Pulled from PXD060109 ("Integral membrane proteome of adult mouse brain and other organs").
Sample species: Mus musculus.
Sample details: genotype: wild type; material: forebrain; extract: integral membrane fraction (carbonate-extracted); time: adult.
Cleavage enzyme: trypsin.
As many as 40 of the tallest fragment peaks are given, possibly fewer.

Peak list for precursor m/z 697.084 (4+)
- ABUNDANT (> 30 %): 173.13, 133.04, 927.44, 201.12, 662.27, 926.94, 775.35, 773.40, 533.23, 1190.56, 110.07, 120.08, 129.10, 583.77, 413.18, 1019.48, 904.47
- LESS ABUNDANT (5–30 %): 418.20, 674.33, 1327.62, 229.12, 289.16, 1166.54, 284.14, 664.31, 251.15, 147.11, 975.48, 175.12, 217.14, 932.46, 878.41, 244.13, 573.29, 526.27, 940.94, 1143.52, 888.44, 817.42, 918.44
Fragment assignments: {"110.07": "H immonium", "133.04": "C(cam) immonium", "173.13": "a2", "175.12": "y1", "201.12": "b2", "229.12": "internal ID", "244.13": "internal DK", "251.15": "internal IH", "284.14": "internal PW", "289.16": "y2", "413.18": "internal PWE", "418.20": "y3", "526.27": "internal PWEI", "533.23": "y4", "662.27": "y5", "664.31": "y11(2+)", "674.33": "b6", "773.40": "b7", "775.35": "y6", "878.41": "y14(2+)", "888.44": "y7", "918.44": "y15-NH3(2+)", "926.94": "y15(2+)", "927.44": "y15(2+) isotope", "975.48": "y8", "1190.56": "y10", "1327.62": "y11"}
Possible sequences:
#1 SIDKTEVC[+57.0215]PWEIHSQSLLEDENR [firm, 99%]
Mods: carbamidomethylation on C8; Formula: C118H185N33O43S; Monoisotopic mass: 2784.3025 Da; Intensity explained: 75%; Backbone bonds with an ion: 15 of 22; Protein: Metabotropic glycine receptor (Gpr158, Q8C419); Taxon: Mus musculus; Precursor neutral mass: 2784.307 Da; Order taken from the database: S1-I2, D3-E6, W10-I12, S14-Q15